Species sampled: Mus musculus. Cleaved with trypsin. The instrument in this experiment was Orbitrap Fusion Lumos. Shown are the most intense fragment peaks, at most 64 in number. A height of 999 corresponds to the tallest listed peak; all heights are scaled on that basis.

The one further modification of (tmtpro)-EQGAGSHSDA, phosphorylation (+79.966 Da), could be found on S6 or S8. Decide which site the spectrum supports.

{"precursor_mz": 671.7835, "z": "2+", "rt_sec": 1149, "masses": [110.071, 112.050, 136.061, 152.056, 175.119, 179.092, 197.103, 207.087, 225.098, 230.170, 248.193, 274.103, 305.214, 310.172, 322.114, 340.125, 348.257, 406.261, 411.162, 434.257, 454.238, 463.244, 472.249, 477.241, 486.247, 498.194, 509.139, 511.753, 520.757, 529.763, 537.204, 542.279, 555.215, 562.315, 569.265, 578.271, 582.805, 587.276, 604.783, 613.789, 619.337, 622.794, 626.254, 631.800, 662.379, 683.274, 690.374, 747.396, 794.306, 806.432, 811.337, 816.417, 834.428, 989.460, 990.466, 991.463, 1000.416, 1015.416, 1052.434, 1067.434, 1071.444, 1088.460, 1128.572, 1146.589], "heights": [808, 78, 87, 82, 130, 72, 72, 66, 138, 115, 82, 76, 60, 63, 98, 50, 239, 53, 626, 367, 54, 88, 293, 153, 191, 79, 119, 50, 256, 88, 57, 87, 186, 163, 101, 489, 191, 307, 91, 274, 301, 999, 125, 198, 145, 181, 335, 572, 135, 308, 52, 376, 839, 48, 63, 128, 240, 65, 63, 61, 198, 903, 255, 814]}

S8 bears the modification, and the peptide is (tmtpro)-EQGAGSHS(ph)DA. The assignment to S8 agrees with b7^2+ at 486.247, y4 at 509.139 and b6 at 834.428, while the assignment to S6 does not.

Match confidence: firm, 99%
Peaks accounted for: precursor-H3PO4^2+ = 622.794 | b6 = 834.428 | Imm-H = 110.071 | y4-H3PO4 = 411.162 | b5 = 747.396 | b9-H3PO4^2+ = 578.271 | b6-H2O = 816.417 | b1 = 434.257 | b4 = 690.374 | a6 = 806.432 | b3 = 619.337 | b8-H3PO4^2+ = 520.757 | b7^2+ = 486.247 | y6-H3PO4 = 555.215 | y8-H3PO4 = 683.274 | b2 = 562.315 | b7-H2O^2+ = 477.241 | a4 = 662.379 | int SH = 225.098 | y7-H3PO4 = 626.254 | y4 = 509.139 | y5-H3PO4 = 498.194 | y3-H3PO4 = 274.103 | int SH-CO = 197.103 | int SH-H2O = 207.087 | cleaved tag = 305.214 | a1 = 406.261 | y9-H3PO4 = 811.337